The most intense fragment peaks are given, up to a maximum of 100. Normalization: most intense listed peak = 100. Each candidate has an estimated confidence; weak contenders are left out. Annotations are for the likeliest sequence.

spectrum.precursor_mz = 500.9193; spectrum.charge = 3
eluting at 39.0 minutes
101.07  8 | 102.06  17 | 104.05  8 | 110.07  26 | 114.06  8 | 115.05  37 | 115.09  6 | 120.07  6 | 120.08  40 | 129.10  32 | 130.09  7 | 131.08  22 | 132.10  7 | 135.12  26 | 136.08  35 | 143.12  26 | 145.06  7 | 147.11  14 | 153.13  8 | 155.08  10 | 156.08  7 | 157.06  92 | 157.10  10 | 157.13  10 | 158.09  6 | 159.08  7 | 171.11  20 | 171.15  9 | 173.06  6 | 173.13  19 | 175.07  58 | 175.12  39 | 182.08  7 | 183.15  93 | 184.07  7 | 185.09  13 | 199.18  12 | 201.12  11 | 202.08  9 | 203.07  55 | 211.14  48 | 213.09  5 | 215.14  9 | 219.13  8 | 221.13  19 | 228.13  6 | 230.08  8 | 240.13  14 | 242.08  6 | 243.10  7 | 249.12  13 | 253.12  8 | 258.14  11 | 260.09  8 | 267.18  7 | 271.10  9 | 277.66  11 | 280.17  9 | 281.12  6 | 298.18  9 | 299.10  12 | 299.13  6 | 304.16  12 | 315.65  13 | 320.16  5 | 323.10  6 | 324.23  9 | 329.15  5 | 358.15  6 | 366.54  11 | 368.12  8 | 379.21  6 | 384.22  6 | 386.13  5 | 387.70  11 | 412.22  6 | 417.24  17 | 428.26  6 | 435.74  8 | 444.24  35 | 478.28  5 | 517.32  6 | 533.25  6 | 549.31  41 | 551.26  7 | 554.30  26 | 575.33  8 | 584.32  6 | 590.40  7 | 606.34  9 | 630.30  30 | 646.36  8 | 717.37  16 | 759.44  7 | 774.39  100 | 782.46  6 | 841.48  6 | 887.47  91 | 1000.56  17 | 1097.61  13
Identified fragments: [(175.12, "y1 +R"), (304.16, "y2 +E"), (417.24, "y3 +I"), (554.30, "y4 +H"), (277.66, "y4++"), (717.37, "y5 +Y"), (774.39, "y6 +G"), (387.70, "y6++"), (887.47, "y7 +L"), (444.24, "y7++"), (1000.56, "y8 +I"), (1097.61, "y9 +P"), (549.31, "y9++"), (203.07, "b2 +SD"), (260.09, "b3 +G"), (158.09, "y1-NH3"), (242.08, "b3-H2O"), (299.10, "b4-H2O"), (386.13, "b5-H2O"), (175.07, "a2"), (184.07, "int. GGS-H2O"), (202.08, "int. GGS"), (230.08, "int. DGG"), (280.17, "int. SPI-H2O"), (298.18, "int. SPI"), (299.13, "int. GGSP"), (324.23, "int. PIL"), (358.15, "int. GYH"), (102.06, "Imm-E"), (110.07, "Imm-H"), (136.08, "Imm-Y")]
Top candidate: SDGGSPILGYHIER (secure, 99%)
Modified residues: none
Molecular formula: C65H101N19O22
Calculated monoisotopic mass: 1499.7369 Da
Bond coverage: 11 of 13
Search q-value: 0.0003
Species: Mus musculus
Peptide ends: one end was not made by the enzyme
Order not shown by the fragments: S1-D2, G4-S5

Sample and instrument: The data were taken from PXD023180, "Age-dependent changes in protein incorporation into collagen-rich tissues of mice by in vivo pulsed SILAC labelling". The sample originates from Mus musculus. Sample details: treatment: pulsed SILAC heavy lysine diet. Enzyme: trypsin. Peptide fragmentation: HCD.